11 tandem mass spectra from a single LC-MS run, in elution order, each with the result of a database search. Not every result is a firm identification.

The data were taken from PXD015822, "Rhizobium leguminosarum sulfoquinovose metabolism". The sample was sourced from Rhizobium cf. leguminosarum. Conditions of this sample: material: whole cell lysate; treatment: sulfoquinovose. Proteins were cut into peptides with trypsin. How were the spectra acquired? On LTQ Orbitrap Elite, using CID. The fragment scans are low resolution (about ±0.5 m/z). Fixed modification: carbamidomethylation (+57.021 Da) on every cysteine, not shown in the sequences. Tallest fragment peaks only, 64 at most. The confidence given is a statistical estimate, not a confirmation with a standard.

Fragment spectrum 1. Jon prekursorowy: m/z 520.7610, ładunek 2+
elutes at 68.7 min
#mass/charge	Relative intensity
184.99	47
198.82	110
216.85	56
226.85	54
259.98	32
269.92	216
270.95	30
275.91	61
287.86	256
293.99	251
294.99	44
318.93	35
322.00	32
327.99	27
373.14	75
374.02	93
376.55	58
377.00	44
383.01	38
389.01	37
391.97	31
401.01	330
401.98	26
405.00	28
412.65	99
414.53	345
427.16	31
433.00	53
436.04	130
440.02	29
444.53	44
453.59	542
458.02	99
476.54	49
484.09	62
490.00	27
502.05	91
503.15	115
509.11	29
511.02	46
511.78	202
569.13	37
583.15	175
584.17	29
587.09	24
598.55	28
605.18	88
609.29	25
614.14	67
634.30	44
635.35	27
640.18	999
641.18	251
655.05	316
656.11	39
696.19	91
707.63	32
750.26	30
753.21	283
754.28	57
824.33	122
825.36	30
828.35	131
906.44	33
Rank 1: DTALGFNFR
Certainty: 99%
Formula: C47H69N13O14
Mass error: -1.2 ppm
Bond coverage: 6 of 8
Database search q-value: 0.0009
Ions assigned: y2 (322.00); y3 (436.04); y4 (583.15); y5 (640.18); y6 (753.21); y6 2+ (377.00); y7 (824.33); y7 2+ (412.65); b2 (216.85); b3 (287.86); b4 (401.01); b5 (458.02); b6 (605.18); b2-H2O (198.82); b3-H2O (269.92); b4-H2O (383.01); b5-H2O (440.02); b6-H2O (587.09); a3 (259.98); parent-H2O 2+ (511.78); b4 13C (401.98); y4 13C (584.17); y5 13C (641.18); y6 13C (754.28); y7 13C (825.36)

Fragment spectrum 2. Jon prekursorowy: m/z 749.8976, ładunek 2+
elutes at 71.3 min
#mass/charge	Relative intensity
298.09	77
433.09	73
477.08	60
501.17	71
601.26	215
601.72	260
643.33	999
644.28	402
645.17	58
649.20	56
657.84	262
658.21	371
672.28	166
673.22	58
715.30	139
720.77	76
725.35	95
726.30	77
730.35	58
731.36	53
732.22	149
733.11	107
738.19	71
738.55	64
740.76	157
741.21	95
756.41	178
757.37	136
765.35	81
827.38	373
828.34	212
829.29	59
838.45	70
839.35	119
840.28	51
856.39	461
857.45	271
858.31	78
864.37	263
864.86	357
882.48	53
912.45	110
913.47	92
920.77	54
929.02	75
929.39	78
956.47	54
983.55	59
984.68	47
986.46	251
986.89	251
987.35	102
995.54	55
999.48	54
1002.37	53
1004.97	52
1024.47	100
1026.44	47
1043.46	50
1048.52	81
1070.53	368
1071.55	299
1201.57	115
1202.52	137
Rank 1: AIIMNQ(+0.98)ALPIEER
Certainty: 65%
Alternatives: AIIMN(+0.98)QALPIEER (30%)
Localization is not certain.
Ions assigned (first sequence): y3 (433.09); y5 (643.33); y6 (756.41); y7 (827.38); y8 (956.47); y9 (1070.53); y10 (1201.57); y10 2+ (601.26); y11 2+ (658.21); b3 (298.09); b6 (672.28); b8 (856.39); b7-H2O (725.35); b8-H2O (838.45); b8-NH3 (839.35); b10-H2O (1048.52); parent-H2O 2+ (740.76); y5 13C (644.28); b6 13C (673.22); y7 13C (828.34); b8-NH3 13C (840.28); b8 13C (857.45); y9 13C (1071.55)

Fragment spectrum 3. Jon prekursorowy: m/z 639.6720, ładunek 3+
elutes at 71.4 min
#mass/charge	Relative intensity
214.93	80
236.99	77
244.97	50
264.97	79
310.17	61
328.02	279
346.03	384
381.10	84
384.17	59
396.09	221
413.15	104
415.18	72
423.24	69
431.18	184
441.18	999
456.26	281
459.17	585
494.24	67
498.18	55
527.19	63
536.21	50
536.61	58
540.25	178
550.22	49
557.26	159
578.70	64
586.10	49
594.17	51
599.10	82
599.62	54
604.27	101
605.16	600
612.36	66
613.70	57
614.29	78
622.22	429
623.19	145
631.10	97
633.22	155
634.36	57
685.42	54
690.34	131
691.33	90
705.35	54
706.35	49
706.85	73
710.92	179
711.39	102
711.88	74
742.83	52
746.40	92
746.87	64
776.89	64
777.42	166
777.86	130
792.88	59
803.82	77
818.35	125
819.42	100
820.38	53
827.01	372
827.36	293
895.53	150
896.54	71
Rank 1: TYVAALN(+0.98)HDIGAGPLTFR
Certainty: 85%
Alternatives: TYVAALNHDIGAGPLTFR picked at isotope +1 (5%)
The extra dalton could be deamidation or an isotope peak.
Formula: C87H133N23O26
Mass error: +7.8 ppm
Bond coverage: 8 of 17
Ions assigned (first sequence): y3 (423.24); y4 (536.21); y5 (633.22); y6 (690.34); y7 2+ (381.10); y8 (818.35); y15 2+ (777.42); y16 2+ (827.01); b2 (264.97); b10 2+ (550.22); b11 2+ (578.70); b12 2+ (614.29); b12-H2O 2+ (605.16); a2 (236.99); b3-H2O or y6 2+ (346.03); y5 13C (634.36)

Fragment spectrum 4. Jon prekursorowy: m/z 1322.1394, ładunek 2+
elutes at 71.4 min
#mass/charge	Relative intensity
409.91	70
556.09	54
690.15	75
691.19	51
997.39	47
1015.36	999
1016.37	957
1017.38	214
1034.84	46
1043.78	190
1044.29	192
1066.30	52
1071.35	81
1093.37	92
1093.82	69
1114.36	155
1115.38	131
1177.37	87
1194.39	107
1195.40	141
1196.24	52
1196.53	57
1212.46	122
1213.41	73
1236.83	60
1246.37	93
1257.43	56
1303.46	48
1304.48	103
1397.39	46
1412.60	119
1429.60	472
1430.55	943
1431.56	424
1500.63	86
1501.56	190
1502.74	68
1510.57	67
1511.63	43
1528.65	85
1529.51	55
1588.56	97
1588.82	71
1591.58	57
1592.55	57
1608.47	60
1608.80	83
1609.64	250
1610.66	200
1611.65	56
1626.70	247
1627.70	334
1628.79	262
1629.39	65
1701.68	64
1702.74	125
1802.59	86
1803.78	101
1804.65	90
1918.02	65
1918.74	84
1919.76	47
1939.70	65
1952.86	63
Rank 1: VAAQSVPADTN(+0.98)SAPSMVPLDEGELDK picked at isotope +1
Certainty: 85%
Formula: C111H180N28O44S
Bond coverage: 10 of 25
Ions assigned: y6 (690.15); y9 (1015.36); y13 (1429.60); y14 (1500.63); y16 (1702.74); y17 (1803.78); y18 (1918.74); y20 2+ (1044.29); y21 2+ (1093.37); b16 (1528.65); b17 (1627.70); b20 (1952.86); y9-H2O (997.39); y13-NH3 (1412.60); b13-H2O (1195.40); b16-H2O (1510.57); b17-H2O (1609.64); y10 or a12 (1114.36); b13-H2O 13C (1196.24); b16 13C (1529.51); b17 13C (1628.79); y17 13C (1804.65); y18 13C (1919.76)

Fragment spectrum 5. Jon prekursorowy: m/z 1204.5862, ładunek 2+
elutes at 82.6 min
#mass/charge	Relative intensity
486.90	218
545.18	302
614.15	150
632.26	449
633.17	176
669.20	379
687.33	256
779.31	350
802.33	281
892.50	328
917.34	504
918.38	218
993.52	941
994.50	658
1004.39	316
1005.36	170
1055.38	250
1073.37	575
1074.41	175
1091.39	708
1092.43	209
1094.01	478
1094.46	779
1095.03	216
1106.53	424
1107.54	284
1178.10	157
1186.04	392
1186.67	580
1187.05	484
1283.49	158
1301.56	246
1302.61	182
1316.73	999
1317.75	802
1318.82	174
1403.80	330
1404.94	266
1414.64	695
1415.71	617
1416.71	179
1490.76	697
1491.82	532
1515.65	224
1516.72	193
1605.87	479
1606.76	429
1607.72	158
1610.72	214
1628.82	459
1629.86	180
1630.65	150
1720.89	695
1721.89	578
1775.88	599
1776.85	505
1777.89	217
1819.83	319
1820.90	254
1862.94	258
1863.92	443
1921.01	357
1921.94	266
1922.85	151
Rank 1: GYHETVDDSSPIITLFSPAETK picked at isotope +1
Certainty: 99%
Formula: C107H163N25O38
Bond coverage: 14 of 21
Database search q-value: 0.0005
Ions assigned: y5 (545.18); y6 (632.26); y7 (779.31); y8 (892.50); y9 (993.52); y10 (1106.53); y12 (1316.73); y13 (1403.80); y14 (1490.76); y15 (1605.87); y16 (1720.89); y17 (1819.83); y18 (1921.01); y20 2+ (1094.01); b6 (687.33); b7 (802.33); b8 (917.34); b9 (1004.39); b10 (1091.39); b12 (1301.56); b13 (1414.64); b14 (1515.65); b15 (1628.82); b16 (1775.88); b17 (1862.94); b6-H2O (669.20); b10-H2O (1073.37); b12-H2O (1283.49); b15-H2O (1610.72); y6 13C (633.17); b8 13C (918.38); y9 13C (994.50); b9 13C (1005.36); b10-H2O 13C (1074.41); b10 13C (1092.43); y10 13C (1107.54); b12 13C (1302.61); y12 13C (1317.75); y13 13C (1404.94); b13 13C (1415.71); y14 13C (1491.82); b14 13C (1516.72); y15 13C (1606.76); b15 13C (1629.86); y16 13C (1721.89); b16 13C (1776.85); y17 13C (1820.90); y18 13C (1921.94)

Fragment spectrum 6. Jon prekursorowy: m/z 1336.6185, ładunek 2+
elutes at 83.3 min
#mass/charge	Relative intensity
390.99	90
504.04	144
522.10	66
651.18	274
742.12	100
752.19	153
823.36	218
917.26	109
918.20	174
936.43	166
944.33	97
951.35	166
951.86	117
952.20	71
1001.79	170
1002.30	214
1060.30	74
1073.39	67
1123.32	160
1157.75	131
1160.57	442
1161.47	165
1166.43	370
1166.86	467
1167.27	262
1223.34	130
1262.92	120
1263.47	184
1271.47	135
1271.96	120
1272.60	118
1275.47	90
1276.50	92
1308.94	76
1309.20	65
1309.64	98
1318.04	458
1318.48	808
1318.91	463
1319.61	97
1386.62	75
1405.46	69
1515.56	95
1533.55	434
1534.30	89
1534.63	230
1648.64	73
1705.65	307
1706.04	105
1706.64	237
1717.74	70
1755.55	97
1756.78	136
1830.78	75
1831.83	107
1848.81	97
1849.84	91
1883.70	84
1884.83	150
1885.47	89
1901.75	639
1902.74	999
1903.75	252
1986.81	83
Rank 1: EPISLETPVGDEEDSHLGDFIEDK picked at isotope +1
Certainty: 99%
Formula: C115H175N27O46
Bond coverage: 13 of 23
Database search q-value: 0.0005
Ions assigned: y3 (390.99); y7 (823.36); y8 (936.43); y9 (1073.39); y10 (1160.57); y11 (1275.47); y13 (1533.55); y14 (1648.64); y15 (1705.65); y17 (1901.75); y17 2+ (951.35); y21 2+ (1166.86); y22 2+ (1223.34); y23 2+ (1271.47); b17 (1848.81); y12-H2O (1386.62); y13-H2O (1515.56); y17-H2O (1883.70); y17-NH3 (1884.83); b5-H2O (522.10); b7-H2O (752.19); b16-H2O (1717.74); b17-H2O (1830.78); y5 or b6-H2O (651.18); y18 2+ or b19-H2O 2+ (1001.79); y10 13C (1161.47); b17 13C (1849.84)

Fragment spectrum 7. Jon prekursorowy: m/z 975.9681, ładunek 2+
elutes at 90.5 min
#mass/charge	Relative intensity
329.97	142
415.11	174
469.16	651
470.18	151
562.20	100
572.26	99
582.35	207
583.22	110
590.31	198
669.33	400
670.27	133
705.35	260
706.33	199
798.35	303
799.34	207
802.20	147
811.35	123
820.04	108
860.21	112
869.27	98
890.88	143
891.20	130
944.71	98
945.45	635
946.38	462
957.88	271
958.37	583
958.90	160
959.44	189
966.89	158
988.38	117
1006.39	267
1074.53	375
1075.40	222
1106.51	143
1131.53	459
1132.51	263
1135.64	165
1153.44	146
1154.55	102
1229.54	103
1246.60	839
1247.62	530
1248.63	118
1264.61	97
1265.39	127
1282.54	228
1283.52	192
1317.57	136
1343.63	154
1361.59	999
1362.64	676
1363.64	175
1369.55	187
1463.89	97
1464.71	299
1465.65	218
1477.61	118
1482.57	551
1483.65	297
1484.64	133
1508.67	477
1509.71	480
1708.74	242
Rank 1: LTDLFDN(+0.98)GEFESLPQPK
Certainty: 98%
Formula: C88H131N19O31
Mass error: -2.1 ppm
Bond coverage: 11 of 16
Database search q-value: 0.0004
Ions assigned: y4 (469.16); y5 (582.35); y6 (669.33); y7 (798.35); y8 (945.45); y9 (1074.53); y10 (1131.53); y11 (1246.60); y12 (1361.59); y13 (1508.67); y14 2+ (811.35); b5 (590.31); b6 (705.35); b9 (1006.39); b10 (1153.44); b11 (1282.54); b12 (1369.55); b13 (1482.57); y11-NH3 (1229.54); b5-H2O (572.26); b9-H2O (988.38); b11-NH3 (1265.39); b13-H2O (1464.71); a5 (562.20); parent-H2O 2+ (966.89); y4 13C (470.18); y6 13C (670.27); y8 13C (946.38); y9 13C (1075.40); y10 13C (1132.51); b10 13C (1154.55); y11 13C (1247.62); b11 13C (1283.52); y12 13C (1362.64); b13-H2O 13C (1465.65); b13 13C (1483.65); y13 13C (1509.71)

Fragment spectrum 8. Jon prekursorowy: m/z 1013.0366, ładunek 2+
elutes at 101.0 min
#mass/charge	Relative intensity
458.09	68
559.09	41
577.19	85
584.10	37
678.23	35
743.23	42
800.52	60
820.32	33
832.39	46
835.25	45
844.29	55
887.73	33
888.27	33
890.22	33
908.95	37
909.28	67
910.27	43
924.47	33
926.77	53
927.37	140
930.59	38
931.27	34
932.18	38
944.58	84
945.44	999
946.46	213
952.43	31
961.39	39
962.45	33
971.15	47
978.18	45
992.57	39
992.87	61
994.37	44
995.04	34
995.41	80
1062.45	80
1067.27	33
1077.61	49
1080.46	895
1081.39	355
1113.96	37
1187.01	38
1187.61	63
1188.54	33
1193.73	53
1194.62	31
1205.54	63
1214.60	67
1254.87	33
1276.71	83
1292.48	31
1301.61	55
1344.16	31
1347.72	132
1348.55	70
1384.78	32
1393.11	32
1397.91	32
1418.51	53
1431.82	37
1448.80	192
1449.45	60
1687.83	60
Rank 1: KQVIDFTIPYAATPAAFAT
Certainty: 90%
Formula: C96H145N21O27
Mass error: -1.6 ppm
Bond coverage: 7 of 18
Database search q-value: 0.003
Ions assigned: y6 (577.19); y7 (678.23); y9 (820.32); y11 (1080.46); b7 (832.39); b8 (945.44); b10 (1205.54); b11 (1276.71); b12 (1347.72); b13 (1448.80); b16 (1687.83); y11-H2O (1062.45); b8-H2O (927.37); b10-H2O (1187.61); b18-H2O 2+ (944.58); b8 13C (946.46); y11 13C (1081.39); b12 13C (1348.55)

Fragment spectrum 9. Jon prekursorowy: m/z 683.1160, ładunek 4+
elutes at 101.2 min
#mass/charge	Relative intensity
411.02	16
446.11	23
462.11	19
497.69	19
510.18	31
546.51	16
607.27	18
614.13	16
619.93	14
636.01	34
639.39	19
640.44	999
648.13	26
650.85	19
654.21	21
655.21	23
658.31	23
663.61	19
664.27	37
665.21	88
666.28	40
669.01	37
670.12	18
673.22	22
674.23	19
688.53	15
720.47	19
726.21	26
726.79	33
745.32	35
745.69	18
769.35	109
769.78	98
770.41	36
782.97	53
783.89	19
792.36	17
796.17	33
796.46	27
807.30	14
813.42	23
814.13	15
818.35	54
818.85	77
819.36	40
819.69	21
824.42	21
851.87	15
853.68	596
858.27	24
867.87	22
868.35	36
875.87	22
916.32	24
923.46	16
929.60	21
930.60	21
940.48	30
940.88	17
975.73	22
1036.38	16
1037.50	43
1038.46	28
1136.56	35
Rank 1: AVPNIGIITDVALDPFTSHGHDGILR picked at isotope +1
Certainty: 99%
Formula: C122H194N34O37
Bond coverage: 3 of 25
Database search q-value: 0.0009
Ions assigned: y14 2+ (782.97); y24 3+ (853.68); b7 (665.21); b7 13C (666.28)

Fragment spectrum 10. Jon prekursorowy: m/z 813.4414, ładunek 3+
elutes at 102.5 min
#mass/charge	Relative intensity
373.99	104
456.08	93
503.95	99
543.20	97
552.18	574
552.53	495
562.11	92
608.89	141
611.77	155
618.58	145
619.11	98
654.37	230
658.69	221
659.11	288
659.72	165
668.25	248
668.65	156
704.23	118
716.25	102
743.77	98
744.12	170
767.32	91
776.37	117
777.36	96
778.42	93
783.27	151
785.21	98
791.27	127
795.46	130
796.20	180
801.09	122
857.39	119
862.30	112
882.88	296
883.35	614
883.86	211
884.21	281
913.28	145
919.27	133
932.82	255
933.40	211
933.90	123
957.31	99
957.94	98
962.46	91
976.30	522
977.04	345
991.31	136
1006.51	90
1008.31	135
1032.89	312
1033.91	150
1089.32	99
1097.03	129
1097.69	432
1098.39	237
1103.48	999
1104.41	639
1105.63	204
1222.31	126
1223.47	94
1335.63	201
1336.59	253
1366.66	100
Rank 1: MLELSVYDGIPHLLTPVVTDPK picked at isotope +1
Certainty: 95%
Formula: C112H181N25O33S
Bond coverage: 9 of 21
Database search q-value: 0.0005
Ions assigned: y12 2+ (659.11); y14 2+ (744.12); y16 2+ (883.35); y17 2+ (932.82); y18 2+ (976.30); y19 2+ (1032.89); y20 2+ (1097.03); b3 (373.99); b9 (1008.31); b14 2+ (791.27); b8-H2O (933.40); b10-H2O (1103.48); b10-H2O 13C (1104.41)

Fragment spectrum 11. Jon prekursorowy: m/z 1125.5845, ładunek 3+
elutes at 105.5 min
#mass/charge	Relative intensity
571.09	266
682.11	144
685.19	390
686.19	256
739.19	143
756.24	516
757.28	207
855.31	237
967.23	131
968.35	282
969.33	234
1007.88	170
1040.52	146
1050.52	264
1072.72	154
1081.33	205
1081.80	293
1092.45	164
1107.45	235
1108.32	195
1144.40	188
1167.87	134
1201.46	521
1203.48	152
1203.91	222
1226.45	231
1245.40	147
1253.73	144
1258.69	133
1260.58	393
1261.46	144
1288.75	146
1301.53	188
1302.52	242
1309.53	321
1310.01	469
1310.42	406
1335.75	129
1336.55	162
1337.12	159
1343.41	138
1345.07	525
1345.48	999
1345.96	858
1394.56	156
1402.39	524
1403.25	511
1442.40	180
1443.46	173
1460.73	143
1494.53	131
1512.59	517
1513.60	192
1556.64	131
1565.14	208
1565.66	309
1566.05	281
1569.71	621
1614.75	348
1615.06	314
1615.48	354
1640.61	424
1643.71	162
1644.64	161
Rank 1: LMELVEQNHPVTLQWITDEELVANPDIVK picked at isotope +1
Certainty: 80%
Ions assigned: y5 (571.09); y6 (685.19); y7 (756.24); y8 (855.31); y9 (968.35); y11 (1226.45); y13 (1442.40); y19 2+ (1092.45); y24 2+ (1394.56); y27 2+ (1565.66); b20 2+ (1203.91); b21 2+ (1260.58); b22 2+ (1310.01); b23 2+ (1345.48); b24 2+ (1402.39); y7-NH3 (739.19); b17-H2O 2+ (1007.88); y7 13C (757.28); y13 13C (1443.46)